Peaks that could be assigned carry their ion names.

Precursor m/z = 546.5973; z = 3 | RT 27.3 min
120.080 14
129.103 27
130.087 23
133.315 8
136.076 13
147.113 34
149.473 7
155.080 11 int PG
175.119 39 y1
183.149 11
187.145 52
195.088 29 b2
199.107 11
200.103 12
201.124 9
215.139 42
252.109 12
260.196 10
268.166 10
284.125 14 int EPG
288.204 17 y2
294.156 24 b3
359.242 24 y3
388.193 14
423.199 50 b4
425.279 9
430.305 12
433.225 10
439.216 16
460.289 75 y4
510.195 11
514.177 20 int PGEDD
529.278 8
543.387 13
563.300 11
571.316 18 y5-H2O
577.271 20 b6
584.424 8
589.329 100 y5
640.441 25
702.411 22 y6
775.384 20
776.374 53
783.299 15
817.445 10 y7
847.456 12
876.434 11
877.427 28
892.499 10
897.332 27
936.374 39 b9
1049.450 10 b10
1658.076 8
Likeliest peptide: GHVEPGEDDLETALR - 99%
Elemental formula: C68H108N20O27 | Calculated mass: 1636.7693 Da | Error: +0.5 ppm | Share of listed intensity explained: 46% | Bonds covered: 11 of 14 | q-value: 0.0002 | Species: Homo sapiens | Order not shown by the fragments: G1-H2, P5-G6, E7-D8

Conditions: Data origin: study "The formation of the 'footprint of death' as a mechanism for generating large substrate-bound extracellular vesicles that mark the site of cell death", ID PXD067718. Material from Homo sapiens was analysed. Sample conditions: strain: A431; treatment: BH3-mimetic cocktail (ABT-737 plus S63845); dose: 2.5 µM ABT-737, 0.5 µM S63845. Proteolysis: trypsin. Instrument: Orbitrap Eclipse (fragmentation by HCD).